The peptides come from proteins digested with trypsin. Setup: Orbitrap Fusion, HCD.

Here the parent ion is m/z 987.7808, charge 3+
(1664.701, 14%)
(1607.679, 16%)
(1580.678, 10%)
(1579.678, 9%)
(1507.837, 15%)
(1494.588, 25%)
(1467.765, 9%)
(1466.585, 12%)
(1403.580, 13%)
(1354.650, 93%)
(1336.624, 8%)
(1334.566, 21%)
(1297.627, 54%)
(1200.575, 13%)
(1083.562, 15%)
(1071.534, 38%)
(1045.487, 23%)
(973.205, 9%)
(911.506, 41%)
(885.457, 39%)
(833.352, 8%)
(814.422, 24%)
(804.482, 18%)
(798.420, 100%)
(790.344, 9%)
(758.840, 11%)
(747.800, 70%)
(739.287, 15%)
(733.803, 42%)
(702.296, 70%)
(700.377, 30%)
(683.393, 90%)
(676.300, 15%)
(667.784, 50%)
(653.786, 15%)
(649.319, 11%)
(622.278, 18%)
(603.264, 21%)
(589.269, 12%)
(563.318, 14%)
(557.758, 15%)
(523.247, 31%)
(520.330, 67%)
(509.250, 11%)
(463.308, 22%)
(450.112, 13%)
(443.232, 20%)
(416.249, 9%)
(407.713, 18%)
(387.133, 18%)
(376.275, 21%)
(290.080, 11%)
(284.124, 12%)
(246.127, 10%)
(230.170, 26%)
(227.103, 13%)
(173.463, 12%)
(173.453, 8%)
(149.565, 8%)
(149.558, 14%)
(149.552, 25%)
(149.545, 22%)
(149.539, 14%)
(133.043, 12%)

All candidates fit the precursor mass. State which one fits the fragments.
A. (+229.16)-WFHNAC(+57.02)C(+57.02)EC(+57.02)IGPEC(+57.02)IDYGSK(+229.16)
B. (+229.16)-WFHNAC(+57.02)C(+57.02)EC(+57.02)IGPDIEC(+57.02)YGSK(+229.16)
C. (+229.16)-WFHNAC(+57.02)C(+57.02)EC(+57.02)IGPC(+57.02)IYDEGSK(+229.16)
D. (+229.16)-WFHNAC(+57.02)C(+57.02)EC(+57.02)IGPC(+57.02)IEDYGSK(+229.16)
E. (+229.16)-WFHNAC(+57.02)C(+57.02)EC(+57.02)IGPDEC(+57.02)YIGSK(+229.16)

A; (+229.16)-WFHNAC(+57.02)C(+57.02)EC(+57.02)IGPEC(+57.02)IDYGSK(+229.16).

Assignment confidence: 0.99
What each peak is: 133.043: C(cam) immonium | 227.103: internal-PE | 230.170: intact tag | 284.124: internal-GPE | 290.080: internal-C(+57.02)E | 376.275: y1 | 387.133: internal-PEC(+57.02) | 407.713: b4^2 | 416.249: b1 | 443.232: b5^2 | 450.112: internal-C(+57.02)C(+57.02)E | 463.308: y2 | 520.330: y3 | 523.247: b6^2 | 563.318: b2 | 603.264: b7^2 | 649.319: y9^2 | 667.784: b8^2 | 683.393: y4 | 700.377: b3 | 739.287: b9-17^2 | 747.800: b9^2 | 798.420: y5 | 814.422: b4 | 885.457: b5 | 911.506: y6 | 1045.487: b6 | 1071.534: y7 | 1200.575: y8 | 1297.627: y9 | 1334.566: b8 | 1354.650: y10 | 1494.588: b9 | 1579.678: a10 | 1580.678: a10 iso1 | 1607.679: b10 | 1664.701: b11